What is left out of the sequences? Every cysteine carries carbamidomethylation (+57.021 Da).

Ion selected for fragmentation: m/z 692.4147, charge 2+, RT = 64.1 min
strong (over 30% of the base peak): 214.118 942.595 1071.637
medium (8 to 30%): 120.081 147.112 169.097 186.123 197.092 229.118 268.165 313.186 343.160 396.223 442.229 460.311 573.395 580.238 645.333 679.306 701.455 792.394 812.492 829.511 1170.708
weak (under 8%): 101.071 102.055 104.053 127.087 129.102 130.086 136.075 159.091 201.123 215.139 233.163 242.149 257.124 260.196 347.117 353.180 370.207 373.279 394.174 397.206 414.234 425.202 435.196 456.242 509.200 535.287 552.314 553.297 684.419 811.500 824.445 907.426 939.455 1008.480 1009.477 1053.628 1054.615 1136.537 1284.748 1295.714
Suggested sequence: VNVEIQQLSLLK (confidence 99%)
Modifications: none | Chemical formula: C62H110N16O19 | Explained intensity: 68% | Bonds covered: 11 of 11 | Protein: Serine/threonine protein phosphatase 2A regulatory subunit (LOC116288369, A0A6P8HEK3) | Location: 56-67 | Precursor neutral mass: 1382.815 Da | Order taken from the database: none
Explained peaks:
  147.11 y_1
  260.20 y_2
  373.28 y_3
  460.31 y_4
  573.40 y_5
  701.46 y_6
  829.51 y_7
  942.60 y_8
  1071.64 y_9
  1170.71 y_10
  1284.75 y_11
  214.12 b_2
  313.19 b_3
  442.23 b_4
  129.10 y_1-H2O
  130.09 y_1-NH3
  811.50 y_7-H2O
  812.49 y_7-NH3
  1053.63 y_9-H2O
  1054.62 y_9-NH3
  197.09 b_2-NH3
  425.20 b_4-NH3
  186.12 a_2
  414.23 a_4
  201.12 int. LS
  229.12 int. VE
  242.15 int. IQ
  257.12 int. QQ
  343.16 int. NVE
  370.21 int. IQQ
  456.24 int. NVEI
  101.07 imm Q
  102.06 imm E

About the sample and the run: Sample source (organism): Actinia fragacea. Digestion was done with trypsin. Acquired on Q Exactive HF.